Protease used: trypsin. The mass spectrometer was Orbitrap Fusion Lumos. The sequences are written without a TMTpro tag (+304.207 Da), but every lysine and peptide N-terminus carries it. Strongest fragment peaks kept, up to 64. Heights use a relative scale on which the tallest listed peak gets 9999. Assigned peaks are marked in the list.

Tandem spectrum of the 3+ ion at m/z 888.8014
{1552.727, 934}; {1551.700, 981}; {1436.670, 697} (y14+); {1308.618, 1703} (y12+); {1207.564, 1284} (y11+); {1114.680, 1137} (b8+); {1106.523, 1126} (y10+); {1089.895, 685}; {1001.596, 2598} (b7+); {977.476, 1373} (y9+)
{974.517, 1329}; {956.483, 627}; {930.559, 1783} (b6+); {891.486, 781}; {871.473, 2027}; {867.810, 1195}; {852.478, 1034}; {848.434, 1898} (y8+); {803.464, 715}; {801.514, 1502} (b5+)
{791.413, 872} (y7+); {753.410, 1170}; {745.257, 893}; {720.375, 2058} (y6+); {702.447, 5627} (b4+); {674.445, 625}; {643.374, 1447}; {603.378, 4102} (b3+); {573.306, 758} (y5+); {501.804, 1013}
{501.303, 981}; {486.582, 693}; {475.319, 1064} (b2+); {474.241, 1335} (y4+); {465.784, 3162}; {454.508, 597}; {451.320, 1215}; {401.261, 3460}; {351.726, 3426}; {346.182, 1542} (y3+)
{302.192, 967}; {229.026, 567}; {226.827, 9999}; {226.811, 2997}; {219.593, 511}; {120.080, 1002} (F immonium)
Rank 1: GIQVVEAINGATTEEGAFVQGNR (99%)
Molecular formula: C108[13C]7H187N31[15N]2O39; Precursor mass error: -0.6 ppm; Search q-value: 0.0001; Measured neutral mass: 2663.382 Da; Residues whose order the peaks leave open: G1-I2, G10-A11, G21-R23